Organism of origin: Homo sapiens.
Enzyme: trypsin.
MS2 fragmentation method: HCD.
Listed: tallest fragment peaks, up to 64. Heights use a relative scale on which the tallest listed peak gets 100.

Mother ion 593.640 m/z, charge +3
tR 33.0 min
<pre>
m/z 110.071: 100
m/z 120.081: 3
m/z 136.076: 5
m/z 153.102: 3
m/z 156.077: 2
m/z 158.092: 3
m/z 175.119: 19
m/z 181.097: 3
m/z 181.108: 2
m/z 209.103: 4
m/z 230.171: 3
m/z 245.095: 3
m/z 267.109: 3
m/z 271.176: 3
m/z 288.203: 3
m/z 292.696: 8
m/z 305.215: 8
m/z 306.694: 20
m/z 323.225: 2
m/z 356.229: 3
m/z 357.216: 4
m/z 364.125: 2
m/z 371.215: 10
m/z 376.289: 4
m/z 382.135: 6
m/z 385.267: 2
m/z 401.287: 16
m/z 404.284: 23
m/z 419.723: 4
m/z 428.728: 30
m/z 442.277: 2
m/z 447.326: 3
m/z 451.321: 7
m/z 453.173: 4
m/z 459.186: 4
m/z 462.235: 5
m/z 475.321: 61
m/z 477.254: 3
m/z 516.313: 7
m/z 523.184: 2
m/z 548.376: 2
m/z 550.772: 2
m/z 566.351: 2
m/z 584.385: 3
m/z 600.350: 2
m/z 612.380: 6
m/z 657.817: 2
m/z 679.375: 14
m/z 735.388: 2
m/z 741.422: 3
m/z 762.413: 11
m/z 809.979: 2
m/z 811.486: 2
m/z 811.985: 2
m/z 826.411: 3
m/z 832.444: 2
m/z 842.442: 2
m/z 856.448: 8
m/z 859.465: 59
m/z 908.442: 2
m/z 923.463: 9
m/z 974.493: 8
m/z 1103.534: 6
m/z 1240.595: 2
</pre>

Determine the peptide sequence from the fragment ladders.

The precursor appears at m/z 593.640 with charge 3+; its neutral mass is 1777.898 Da.

y series, read from the C-terminus, starting from water plus a proton (19.018):
y1 175.119: +156.101 = R
y2 288.203: +113.084 = L/I
y3 401.287: +113.084 = L/I
y4 516.313: +115.026 = D
y5 679.375: +163.062 = Y
y6 826.411: +147.036 = M(+15.99)
y7 923.463: +97.052 = P
Whole peptide (MH+) minus the last y ion: 855.44 = an unassigned stretch

With a proton (1.007) as the starting point, the b ladder from the N-terminus reads:
b1 404.284: +403.277 = V with the terminal +304.21
b2 475.321: +71.037 = A
b3 612.380: +137.059 = H
b4 741.422: +129.042 = E
b5 856.448: +115.026 = D

The peptide matched here is (tmtpro)-VAHEDPM(ox)YDIIR; its mass is calculated as 1777.899 Da. Caveat: nothing in these steps tells L from I.

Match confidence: 99%
Annotation:
* 110.071 = immonium H
* 475.321 = b2
* 859.465 = y7-CH4SO
* 428.728 = b5²⁺
* 404.284 = b1
* 306.694 = b3²⁺
* 175.119 = y1
* 401.287 = y3
* 679.375 = y5
* 762.413 = y6-CH4SO
* 371.215 = b4²⁺
* 923.463 = y7
* 856.448 = b5
* 305.215 = whole tag
* 974.493 = y8-CH4SO
* 516.313 = y4
* 1103.534 = y9-CH4SO
* 612.380 = b3
* 382.135 = int HED
* 136.076 = immonium Y
* 462.235 = y7²⁺
* 376.289 = a1
* 419.723 = b5-H2O²⁺
* 209.103 = int AH
* 453.173 = int AHED
* 584.385 = a3
* 271.176 = y2-NH3
* 826.411 = y6
* 477.254 = b6²⁺
* 288.203 = y2
* 741.422 = b4
* 447.326 = a2
* 245.095 = int PM(ox)
* 158.092 = y1-NH3
* 267.109 = int HE
* 364.125 = int HED-H2O
* 550.772 = b7²⁺
* 523.184 = int DPM(ox)Y
* 181.108 = int AH-CO
* 1240.595 = y10-CH4SO